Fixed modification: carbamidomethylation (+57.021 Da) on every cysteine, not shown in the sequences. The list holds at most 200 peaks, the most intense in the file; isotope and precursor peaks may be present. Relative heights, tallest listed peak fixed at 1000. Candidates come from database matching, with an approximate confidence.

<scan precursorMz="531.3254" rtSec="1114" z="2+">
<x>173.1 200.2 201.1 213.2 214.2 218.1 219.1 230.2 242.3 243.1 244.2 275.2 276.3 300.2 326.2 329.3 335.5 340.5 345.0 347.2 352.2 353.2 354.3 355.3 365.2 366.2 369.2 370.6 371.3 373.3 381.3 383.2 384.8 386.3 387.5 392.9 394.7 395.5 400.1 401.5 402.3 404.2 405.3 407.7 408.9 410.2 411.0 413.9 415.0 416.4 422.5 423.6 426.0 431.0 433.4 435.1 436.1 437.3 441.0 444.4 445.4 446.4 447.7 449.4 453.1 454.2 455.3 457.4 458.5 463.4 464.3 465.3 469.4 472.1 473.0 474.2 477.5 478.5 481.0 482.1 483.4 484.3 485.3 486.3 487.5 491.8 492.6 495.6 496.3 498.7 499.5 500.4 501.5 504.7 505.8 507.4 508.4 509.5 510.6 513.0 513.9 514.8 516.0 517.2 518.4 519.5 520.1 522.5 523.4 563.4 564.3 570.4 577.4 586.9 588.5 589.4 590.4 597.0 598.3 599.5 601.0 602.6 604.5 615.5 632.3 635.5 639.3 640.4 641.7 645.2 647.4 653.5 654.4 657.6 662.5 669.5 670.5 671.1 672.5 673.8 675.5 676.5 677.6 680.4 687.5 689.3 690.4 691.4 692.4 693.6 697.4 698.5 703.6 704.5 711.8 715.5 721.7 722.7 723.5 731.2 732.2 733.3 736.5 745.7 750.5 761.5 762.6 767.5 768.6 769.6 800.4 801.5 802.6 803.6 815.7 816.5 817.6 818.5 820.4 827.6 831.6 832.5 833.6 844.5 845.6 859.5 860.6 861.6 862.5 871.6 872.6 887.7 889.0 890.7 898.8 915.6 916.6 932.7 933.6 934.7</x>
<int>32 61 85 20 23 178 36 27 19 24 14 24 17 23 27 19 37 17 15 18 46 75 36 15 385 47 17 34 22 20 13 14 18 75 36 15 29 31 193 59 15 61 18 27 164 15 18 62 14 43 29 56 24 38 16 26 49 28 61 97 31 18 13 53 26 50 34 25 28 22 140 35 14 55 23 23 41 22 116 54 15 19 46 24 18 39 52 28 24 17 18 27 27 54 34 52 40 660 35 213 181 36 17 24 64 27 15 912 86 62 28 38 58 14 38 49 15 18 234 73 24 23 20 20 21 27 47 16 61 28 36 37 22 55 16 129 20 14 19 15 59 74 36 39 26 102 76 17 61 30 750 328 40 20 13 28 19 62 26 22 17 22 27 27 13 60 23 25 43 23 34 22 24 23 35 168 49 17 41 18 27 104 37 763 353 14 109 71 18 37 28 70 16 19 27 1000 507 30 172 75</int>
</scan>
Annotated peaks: 201.1 -> y2-17; 218.1 -> y2; 230.2 -> b2; 365.2 -> y3; 366.2 -> y3 isotope; 386.3 -> b3; 464.3 -> y4; 465.3 -> y4 isotope; 481.0 -> y8^2; 485.3 -> b4; 522.5 -> p-18^2; 577.4 -> y5; 598.3 -> b5; 599.5 -> b5 isotope; 680.4 -> b6-17; 697.4 -> b6; 698.5 -> b6 isotope; 816.5 -> a7; 832.5 -> y7; 833.6 -> y7 isotope; 844.5 -> b7; 845.6 -> b7 isotope; 915.6 -> b8; 916.6 -> b8 isotope
Match: TQRVLVFAK [0.99]
Modified residues: none; Molecular formula: C49H84N14O12; Explained intensity: 47%; Cleavages seen: 8 of 8; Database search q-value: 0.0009; Source protein: Large ribosomal subunit protein uL1 (rplA, Q06797); Observed mass: 1060.636 Da; Order not shown by the fragments: none

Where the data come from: The sample analysed here came from Bacillus subtilis subsp. subtilis str. 168. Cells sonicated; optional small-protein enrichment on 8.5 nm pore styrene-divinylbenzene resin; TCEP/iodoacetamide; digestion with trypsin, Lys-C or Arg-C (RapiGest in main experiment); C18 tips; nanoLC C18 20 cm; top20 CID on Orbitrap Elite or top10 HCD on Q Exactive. Experimental condition: strain: 168 trp+; material: cells (intracellular proteins); extract: Lys-C digest; method: LTQ Orbitrap Elite, CID. Peptides were generated by digestion with trypsin. Spectra were acquired by CID fragmentation. Fragment tolerance: 0.5 m/z.